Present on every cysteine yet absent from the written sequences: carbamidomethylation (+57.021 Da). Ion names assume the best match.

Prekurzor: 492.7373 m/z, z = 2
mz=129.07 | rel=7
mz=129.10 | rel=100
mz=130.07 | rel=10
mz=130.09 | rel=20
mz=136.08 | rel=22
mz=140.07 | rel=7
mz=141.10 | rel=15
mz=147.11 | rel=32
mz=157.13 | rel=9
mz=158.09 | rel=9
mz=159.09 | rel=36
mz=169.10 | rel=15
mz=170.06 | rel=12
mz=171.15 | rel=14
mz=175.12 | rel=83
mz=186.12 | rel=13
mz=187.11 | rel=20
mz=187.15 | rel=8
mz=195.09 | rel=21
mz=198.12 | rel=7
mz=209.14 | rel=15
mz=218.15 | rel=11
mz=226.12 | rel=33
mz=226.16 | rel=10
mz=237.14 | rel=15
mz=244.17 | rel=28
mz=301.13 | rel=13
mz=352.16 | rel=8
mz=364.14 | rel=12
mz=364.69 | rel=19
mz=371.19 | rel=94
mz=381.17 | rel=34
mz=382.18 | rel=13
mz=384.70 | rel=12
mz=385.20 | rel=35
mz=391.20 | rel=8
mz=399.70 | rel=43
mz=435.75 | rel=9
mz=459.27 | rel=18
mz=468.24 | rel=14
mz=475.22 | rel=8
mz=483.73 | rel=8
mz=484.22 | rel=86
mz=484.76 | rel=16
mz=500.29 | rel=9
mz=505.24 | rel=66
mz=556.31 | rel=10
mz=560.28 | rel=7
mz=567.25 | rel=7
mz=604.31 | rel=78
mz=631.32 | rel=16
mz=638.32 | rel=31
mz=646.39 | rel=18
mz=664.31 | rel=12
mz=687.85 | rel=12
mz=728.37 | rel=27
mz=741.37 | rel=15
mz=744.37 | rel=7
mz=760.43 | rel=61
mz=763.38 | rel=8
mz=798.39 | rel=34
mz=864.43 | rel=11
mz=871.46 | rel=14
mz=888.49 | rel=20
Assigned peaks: 175.12 = y1 +R | 391.20 = y3 +TD | 505.24 = y4 +N | 604.31 = y5 +V | 741.37 = y6 +H | 371.19 = y6^2 | 798.39 = y7 +G | 399.70 = y7^2 | 381.17 = b3 +WGH | 158.09 = y1-NH3 | 483.73 = p-H2O^2 | 484.22 = p-NH3^2 | 195.09 = int GH | 209.14 = int HV-CO | 237.14 = int HV | 159.09 = imm W
Putative peptide: WGHVNTDR
Conf.: 99%
Calculated monoisotopic mass: 983.4573 Da
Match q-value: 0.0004
From protein: Corepressor interacting with RBPJ 1 (CIR1, Q86X95)
Species: Homo sapiens

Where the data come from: The sample under study is from Homo sapiens. Recorded for this sample: strain: A375 melanoma cell line; material: cells; extract: streptavidin enrichment of biotinylated proteins. The proteins underwent trypsin digestion. Fragmentation: HCD; instrument: Q Exactive.